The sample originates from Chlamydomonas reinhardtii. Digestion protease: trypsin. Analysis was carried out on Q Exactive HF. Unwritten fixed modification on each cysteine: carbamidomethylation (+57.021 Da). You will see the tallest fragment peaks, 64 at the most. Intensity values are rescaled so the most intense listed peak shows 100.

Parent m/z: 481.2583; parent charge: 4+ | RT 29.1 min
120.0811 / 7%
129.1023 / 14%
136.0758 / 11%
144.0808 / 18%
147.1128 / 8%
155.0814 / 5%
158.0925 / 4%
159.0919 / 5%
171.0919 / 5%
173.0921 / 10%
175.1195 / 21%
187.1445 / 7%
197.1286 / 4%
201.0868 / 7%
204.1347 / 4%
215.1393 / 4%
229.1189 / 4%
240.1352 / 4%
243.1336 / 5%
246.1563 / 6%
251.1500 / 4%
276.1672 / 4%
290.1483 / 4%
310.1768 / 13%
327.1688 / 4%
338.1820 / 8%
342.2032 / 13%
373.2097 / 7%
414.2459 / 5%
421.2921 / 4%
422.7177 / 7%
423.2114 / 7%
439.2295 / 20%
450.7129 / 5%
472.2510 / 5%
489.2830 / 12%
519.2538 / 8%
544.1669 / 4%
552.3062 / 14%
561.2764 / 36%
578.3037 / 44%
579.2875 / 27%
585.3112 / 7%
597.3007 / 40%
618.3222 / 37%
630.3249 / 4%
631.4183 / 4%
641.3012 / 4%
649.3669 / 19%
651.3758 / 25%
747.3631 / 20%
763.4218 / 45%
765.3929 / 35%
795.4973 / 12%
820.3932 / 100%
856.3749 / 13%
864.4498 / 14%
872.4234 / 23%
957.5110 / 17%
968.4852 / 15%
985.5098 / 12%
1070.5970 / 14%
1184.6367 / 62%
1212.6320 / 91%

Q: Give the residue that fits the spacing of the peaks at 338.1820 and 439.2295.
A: A difference of 101.0475 is observed; it matches threonine (T), residue mass 101.0477.

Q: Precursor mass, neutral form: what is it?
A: Using (m/z − 1.00728) × 4, the mass is 1921.004 Da.

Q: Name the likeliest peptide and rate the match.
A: LSDRDREILGGIGTTYR - almost certain

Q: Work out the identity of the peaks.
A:
- 1212.6320: b11
- 1184.6367: a11
- 578.3037: b10^2+
- 597.3007: y5
- 579.2875: y5-18
- 872.4234: b7
- 175.1195: y1
- 439.2295: y3
- 957.5110: a8
- 968.4852: b8-17
- 985.5098: b8
- 136.0758: imm Y
- 338.1820: y2
- 373.2097: internal-IGTT
- 472.2510: b4
- 158.0925: y1-17
- 290.1483: y5-18^2+